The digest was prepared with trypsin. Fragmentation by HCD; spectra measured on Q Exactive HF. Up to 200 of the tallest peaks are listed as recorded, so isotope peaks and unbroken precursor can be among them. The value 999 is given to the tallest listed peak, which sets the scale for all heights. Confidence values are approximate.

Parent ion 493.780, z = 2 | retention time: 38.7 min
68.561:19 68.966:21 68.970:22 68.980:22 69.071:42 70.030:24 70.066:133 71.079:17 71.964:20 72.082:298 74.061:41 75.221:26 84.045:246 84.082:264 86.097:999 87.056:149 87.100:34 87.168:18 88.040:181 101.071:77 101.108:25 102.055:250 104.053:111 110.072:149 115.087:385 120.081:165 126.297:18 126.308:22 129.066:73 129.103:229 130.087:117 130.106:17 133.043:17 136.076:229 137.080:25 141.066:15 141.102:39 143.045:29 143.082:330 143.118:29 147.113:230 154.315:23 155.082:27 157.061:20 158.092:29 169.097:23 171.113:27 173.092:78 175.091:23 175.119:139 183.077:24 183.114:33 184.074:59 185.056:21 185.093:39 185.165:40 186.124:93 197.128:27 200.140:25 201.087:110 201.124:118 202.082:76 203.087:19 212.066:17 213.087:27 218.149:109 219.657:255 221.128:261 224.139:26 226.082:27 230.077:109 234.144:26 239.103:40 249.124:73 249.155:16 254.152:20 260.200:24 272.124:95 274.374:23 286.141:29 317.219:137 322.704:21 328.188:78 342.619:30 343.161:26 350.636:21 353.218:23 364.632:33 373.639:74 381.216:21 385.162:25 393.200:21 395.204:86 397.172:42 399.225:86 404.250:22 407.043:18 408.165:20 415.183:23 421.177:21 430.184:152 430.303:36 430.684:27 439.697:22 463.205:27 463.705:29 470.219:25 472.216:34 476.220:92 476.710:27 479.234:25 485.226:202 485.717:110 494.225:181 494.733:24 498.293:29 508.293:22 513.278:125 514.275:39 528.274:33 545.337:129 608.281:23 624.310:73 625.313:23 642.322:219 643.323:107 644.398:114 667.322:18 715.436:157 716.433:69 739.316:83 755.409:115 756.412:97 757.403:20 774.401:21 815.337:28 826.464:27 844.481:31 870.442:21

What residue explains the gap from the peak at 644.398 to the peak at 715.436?
Spacing 71.038 -> alanine (A), residue mass 71.037.

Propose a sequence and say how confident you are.
AAEAVDIVAK
Certainty: confident

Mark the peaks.
y1 (147.11), y2 (218.15), y3 (317.22), y4 (430.30), y6 (644.40), y6²⁺ (322.70), y7 (715.44), y8 (844.48), b2 (143.08), b3 (272.12), b4 (343.16), y1-H2O (129.10), y1-NH3 (130.09), y2-H2O (200.14), y2-NH3 (201.12), y8-H2O (826.46), a2 (115.09), int. AVD (286.14), int. VDI (328.19), int. AVDI (399.23), int. EAVD (415.18), Imm-V (72.08), Imm-E-H2O (84.05), Imm-K-NH3 (84.08), Imm-L/I (86.10), Imm-D (88.04), Imm-K (101.11), Imm-E (102.06), Imm-L/I 13C (87.10), y1-H2O 13C (130.11)

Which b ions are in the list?
b2, b3 and b4.